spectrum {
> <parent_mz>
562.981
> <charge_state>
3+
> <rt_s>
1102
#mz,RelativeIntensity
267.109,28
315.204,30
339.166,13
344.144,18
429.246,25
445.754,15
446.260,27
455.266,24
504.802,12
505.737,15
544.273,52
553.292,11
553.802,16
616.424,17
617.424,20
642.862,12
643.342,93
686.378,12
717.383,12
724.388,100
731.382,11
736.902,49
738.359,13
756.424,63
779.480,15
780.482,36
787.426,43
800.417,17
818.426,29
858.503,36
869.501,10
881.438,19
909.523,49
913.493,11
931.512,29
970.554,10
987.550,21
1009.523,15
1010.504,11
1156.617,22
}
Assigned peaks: y6 643.342, y7 756.424, y5 544.273, y14++ 736.902, y15++ 787.426, y3 315.204, b8 818.426, b9 931.512, y4 429.246, y11 1156.617, b8-H2O 800.417, b7 717.383, y12++ 642.862, y13++ 686.378, b9-H2O 913.493, y9 970.554, y8 869.501
Suggested sequence: ITTSKGETLLVDNPAK, secure, 99%
Mods: none; Elemental formula: C73H127N19O26; Explained intensity: 49%; Bond coverage: 12 of 15; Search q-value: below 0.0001; Protein match: Elongation factor 4 (lepA, Q1D6M1); Protein's organism: Myxococcus xanthus; Precursor neutral mass: 1685.921 Da; Residues whose order the peaks leave open: G6-E7, P14-K16

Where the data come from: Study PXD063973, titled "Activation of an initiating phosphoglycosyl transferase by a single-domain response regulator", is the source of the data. Sample origin: Myxococcus xanthus DK 1622. Recorded for this sample: strain: DK1622 background; material: cells. The peptides come from proteins digested with trypsin. Instrument: Orbitrap Exploris 480; fragmentation: HCD.